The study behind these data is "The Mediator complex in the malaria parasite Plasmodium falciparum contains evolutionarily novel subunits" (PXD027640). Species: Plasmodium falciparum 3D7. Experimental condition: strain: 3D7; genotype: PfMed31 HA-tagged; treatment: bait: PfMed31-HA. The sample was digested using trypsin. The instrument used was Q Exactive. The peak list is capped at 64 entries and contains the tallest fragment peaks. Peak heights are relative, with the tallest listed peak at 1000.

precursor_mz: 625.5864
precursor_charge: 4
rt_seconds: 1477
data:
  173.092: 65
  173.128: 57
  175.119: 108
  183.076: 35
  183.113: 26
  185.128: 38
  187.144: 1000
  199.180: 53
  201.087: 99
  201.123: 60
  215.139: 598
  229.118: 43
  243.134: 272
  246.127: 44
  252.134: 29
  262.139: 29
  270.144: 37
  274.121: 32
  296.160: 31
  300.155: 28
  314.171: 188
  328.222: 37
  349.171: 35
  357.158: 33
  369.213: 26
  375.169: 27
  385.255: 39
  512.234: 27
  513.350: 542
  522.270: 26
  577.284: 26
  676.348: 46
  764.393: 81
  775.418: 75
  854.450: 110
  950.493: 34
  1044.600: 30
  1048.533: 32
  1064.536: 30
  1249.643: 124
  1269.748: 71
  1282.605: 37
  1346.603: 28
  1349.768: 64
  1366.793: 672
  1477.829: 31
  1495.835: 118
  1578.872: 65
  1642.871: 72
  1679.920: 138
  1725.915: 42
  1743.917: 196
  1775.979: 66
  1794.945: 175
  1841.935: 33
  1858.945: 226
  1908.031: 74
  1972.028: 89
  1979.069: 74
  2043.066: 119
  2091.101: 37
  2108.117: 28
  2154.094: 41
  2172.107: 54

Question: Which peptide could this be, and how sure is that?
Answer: TLIEALDTM(ox)EPPKRPYDKPLR [confident, 99%]

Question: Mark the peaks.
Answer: a(2) (187.144) | y(11) (1366.793) | b(2) (215.139) | y(4) (513.350) | internal-IE (243.134) | y(15) (1858.945) | y(14) (1743.917) | internal-IEA (314.171) | y(15)-CH4SO (1794.945) | y(14)-CH4SO (1679.920) | y(17) (2043.066) | y(12) (1495.835) | y(1) (175.119) | internal-EA (201.087) | y(16) (1972.028) | y(17)-CH4SO (1979.069) | y(16)-CH4SO (1908.031) | y(13) (1642.871) | y(10) (1269.748) | internal-EA-CO (173.092) | y(13)-CH4SO (1578.872) | y(11)-NH3 (1349.768) | internal-LD-CO (201.123) | y(18) (2172.107) | internal-LD (229.118) | y(14)-H2O (1725.915) | y(18)-H2O (2154.094) | y(3) (385.255) | internal-AL (185.128) | b(3) (328.222) | internal-EA-H2O (183.076) | internal-IEA-H2O (296.160) | y(12)-H2O (1477.829) | y(8) (1044.600) | y(18)-CH4SO (2108.117) | internal-ALD (300.155)

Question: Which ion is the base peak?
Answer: The identity of the m/z 187.144 peak is a(2): the first 2 residues (TL), charge 1+, minus CO.

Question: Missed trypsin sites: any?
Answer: 1 skipped, after K13.

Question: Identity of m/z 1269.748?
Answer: mz=1269.748; ion=y(10); description=the last 10 residues (PKRPYDKPLR), charge 1+